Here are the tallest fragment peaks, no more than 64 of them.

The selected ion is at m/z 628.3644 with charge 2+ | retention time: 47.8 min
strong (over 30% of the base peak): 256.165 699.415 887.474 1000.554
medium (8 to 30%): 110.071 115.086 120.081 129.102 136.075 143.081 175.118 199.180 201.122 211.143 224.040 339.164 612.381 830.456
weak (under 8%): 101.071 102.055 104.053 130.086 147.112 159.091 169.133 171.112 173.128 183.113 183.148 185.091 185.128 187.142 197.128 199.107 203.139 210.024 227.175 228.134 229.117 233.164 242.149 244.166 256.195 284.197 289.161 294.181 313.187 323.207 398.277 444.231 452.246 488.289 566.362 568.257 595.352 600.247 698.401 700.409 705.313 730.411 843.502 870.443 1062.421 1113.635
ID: AALLGMSPLLNR
Probability correct: 99%
Mass error: +1.9 ppm
Bond coverage: 8 of 11
Measured neutral mass: 1254.714 Da
Ion assignments:
175.118,y1
289.161,y2
612.381,y5
699.415,y6
830.456,y7
887.474,y8
1000.554,y9
1113.635,y10
143.081,b2
256.165,b3
595.352,y5-NH3
870.443,y8-NH3
115.086,a2
171.112,int. LG
183.148,int. PL-CO
185.091,int. SP
185.128,int. AL
199.180,int. LL-CO
211.143,int. PL
227.175,int. LL
228.134,int. LN
284.197,int. LLG
104.053,immonium M

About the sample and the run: Enzymatic digestion was performed using trypsin. The data come from Q Exactive HF.